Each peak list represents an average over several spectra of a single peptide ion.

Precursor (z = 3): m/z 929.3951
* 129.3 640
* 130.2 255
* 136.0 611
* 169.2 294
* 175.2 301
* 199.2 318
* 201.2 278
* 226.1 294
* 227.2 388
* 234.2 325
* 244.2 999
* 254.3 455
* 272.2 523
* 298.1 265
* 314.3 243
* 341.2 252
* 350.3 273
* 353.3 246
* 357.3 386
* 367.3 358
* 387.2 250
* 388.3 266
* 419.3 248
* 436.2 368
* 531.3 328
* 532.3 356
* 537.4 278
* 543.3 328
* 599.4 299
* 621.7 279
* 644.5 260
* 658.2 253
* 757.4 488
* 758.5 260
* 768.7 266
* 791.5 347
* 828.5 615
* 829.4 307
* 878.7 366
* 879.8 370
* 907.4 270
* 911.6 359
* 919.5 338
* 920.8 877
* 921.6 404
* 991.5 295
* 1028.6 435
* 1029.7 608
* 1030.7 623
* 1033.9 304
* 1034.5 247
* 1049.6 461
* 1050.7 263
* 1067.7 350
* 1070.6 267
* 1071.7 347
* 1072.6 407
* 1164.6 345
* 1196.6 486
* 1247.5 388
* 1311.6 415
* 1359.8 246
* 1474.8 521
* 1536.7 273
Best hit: YWSLVAPESGC(cam)PSSC(cam)NYAGTYSDSK [confident, 99%]
Molecular formula: C120H172N30O43S2; Calculated mass: 2785.1636 Da; Explained intensity: 29%; Cleavages seen: 11 of 24; Order not shown by the fragments: Y1-W2, S3-A6, P7-E8, S9-C11, P12-N16, G19-T20, S24-K25
Ion assignments:
mz,ion
234.2,y(2)
175.2,y(3)++
436.2,y(4)
599.4,y(5)
757.4,y(7)
828.5,y(8)
991.5,y(9)
1536.7,y(14)
768.7,y(14)++
920.8,y(17)++
1033.9,y(19)++
350.3,b(2)
532.3,b(4)-H2O
1072.6,b(10)-H2O
419.3,b(3)-H2O or y(4)-NH3
136.0,Imm-Y
758.5,y(7) isotope
829.4,y(8) isotope

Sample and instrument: The specimen is from Zea mays. Peptides were fragmented with HCD. Expect fragment mass errors of up to 0.5 m/z.